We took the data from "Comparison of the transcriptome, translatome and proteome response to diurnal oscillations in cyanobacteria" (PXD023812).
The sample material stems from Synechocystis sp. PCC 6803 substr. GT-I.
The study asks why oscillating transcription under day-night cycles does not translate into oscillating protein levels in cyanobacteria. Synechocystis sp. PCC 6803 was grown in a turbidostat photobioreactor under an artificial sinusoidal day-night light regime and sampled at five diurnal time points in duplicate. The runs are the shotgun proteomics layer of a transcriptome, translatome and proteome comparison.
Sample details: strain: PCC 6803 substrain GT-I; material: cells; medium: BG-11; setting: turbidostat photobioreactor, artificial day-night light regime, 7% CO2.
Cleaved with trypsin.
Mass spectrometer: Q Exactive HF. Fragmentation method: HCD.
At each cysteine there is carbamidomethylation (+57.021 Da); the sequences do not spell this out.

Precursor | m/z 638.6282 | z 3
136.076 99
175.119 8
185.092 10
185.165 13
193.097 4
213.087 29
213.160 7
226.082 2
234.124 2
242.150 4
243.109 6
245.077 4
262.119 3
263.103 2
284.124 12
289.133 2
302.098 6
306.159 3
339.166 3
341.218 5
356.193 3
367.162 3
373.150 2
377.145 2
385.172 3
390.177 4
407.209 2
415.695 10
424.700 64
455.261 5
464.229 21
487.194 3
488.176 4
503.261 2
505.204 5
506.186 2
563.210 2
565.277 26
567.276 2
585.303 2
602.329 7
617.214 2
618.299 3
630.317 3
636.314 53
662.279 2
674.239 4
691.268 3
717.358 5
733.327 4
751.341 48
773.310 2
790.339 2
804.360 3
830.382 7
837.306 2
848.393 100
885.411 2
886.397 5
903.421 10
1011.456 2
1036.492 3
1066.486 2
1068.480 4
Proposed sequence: VIQNFDEGYPDATGTMR
Confidence: 0.99
Other possibilities: none in contention
Mods: none
Formula: C82H124N22O29S
Monoisotopic mass: 1912.8625 Da
Intensity explained: 92%
Cleavages seen: 15 of 16
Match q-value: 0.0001
Source protein: Slr1855 protein (slr1855, P73606)
Taxon: Synechocystis sp.
Order taken from the database: V1-I2
Explained peaks: 175.119 = y1; 306.159 = y2; 407.209 = y3; 464.229 = y4; 565.277 = y5; 636.314 = y6; 751.341 = y7; 848.393 = y8; 424.700 = y8++; 1011.456 = y9; 1068.480 = y10; 213.160 = b2; 341.218 = b3; 455.261 = b4; 602.329 = b5; 717.358 = b6; 903.421 = b8; 1066.486 = b9; 289.133 = y2-NH3; 390.177 = y3-NH3; 618.299 = y6-H2O; 733.327 = y7-H2O; 830.382 = y8-H2O; 415.695 = y8-H2O++; 585.303 = b5-NH3; 885.411 = b8-H2O; 886.397 = b8-NH3; 185.165 = a2; 185.092 = PD-CO internal; 213.087 = PD internal; 234.124 = NF-CO internal; 242.150 = IQ internal; 243.109 = QN internal; 245.077 = DE internal; 262.119 = NF internal; 263.103 = FD internal; 284.124 = PDA internal; 302.098 = DEG internal; 356.193 = IQN internal; 377.145 = NFD internal; 385.172 = PDAT internal; 503.261 = IQNF internal; 505.204 = QNFD internal; 506.186 = NFDE internal; 136.076 = imm Y